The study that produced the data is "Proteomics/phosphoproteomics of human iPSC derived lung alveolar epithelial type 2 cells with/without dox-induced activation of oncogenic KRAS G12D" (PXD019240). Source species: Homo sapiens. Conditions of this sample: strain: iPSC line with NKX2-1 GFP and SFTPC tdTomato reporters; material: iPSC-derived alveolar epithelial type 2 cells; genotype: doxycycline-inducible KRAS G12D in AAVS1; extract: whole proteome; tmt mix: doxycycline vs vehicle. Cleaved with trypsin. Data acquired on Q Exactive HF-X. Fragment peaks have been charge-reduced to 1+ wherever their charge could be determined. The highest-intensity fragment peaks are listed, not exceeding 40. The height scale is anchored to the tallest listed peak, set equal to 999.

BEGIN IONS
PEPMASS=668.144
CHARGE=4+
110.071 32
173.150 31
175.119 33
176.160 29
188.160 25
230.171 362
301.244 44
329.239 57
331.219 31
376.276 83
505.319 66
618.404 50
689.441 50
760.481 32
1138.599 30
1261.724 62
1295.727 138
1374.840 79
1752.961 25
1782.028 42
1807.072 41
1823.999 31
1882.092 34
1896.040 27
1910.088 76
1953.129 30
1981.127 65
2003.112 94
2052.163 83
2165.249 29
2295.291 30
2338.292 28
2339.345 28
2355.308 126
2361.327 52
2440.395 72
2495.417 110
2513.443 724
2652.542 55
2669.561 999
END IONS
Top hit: [+229.1629]-TYSEK[+229.1629]LDK[+229.1629]EQAALEK[+229.1629]
Posterior probability: 99%
Mods: a TMT 6/10/11-plex tag on the N-terminus, a TMT 6/10/11-plex tag on K5, a TMT 6/10/11-plex tag on K8 and a TMT 6/10/11-plex tag on K15
Elemental formula: C108[13C]16H205N23[15N]4O36
Intensity explained: 56%
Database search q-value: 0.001
Source protein: Coiled-coil domain-containing protein 93 (CCDC93, Q567U6)
Location: 359-373
Organism: Homo sapiens
Precursor neutral mass: 2668.547 Da
Order not shown by the fragments: Y2-D7, K8-E9
Assigned peaks:
230.171 → whole tag
331.219 → b1
376.276 → y1
505.319 → y2
618.404 → y3
689.441 → y4
760.481 → y5
1295.727 → b7
1374.840 → y8
1782.028 → b9
1882.092 → a10
1910.088 → b10
1953.129 → a11
1981.127 → b11
2052.163 → b12
2165.249 → b13
2339.345 → y14
2669.561 → precursor